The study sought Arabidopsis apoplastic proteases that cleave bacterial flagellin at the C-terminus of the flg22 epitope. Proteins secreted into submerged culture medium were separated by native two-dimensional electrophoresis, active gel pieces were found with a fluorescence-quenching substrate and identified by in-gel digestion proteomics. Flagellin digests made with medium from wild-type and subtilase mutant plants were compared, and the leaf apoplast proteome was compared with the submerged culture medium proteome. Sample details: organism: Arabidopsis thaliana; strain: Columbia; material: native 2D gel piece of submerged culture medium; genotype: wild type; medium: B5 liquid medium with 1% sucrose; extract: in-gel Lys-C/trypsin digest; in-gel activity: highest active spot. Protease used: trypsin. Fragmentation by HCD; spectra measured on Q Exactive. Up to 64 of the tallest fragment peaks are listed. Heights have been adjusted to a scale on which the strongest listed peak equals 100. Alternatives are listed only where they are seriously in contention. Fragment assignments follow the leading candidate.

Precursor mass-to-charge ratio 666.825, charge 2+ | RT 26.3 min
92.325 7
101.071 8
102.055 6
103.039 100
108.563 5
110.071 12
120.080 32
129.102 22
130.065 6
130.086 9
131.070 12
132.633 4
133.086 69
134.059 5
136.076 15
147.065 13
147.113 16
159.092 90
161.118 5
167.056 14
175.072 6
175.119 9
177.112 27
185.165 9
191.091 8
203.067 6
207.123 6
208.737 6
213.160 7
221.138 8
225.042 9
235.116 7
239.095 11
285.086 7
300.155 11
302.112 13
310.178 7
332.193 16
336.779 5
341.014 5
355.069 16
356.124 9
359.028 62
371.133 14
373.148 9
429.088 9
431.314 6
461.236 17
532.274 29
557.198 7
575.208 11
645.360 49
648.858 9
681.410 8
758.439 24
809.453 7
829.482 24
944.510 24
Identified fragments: 147.113 is y1 | 332.193 is y3 | 461.236 is y4 | 532.274 is y5 | 645.360 is y6 | 758.439 is y7 | 829.482 is y8 | 944.510 is y9 | 203.067 is b2 | 575.208 is b5 | 129.102 is y1-H2O | 130.086 is y1-NH3 | 371.133 is b3-H2O | 557.198 is b5-H2O | 175.072 is a2 | 300.155 is DAI internal | 373.148 is WDA internal | 101.071 is Q immonium | 102.055 is E immonium | 159.092 is W immonium
Possible sequences: {"DSWDAIIAEGQK": "very strong"}
Modifications: none
Formula: C58H89N15O21
Theoretical neutral mass: 1331.6357 Da
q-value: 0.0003
Measured neutral mass: 1331.635 Da
Residues whose order the peaks leave open: D1-S2, G10-Q11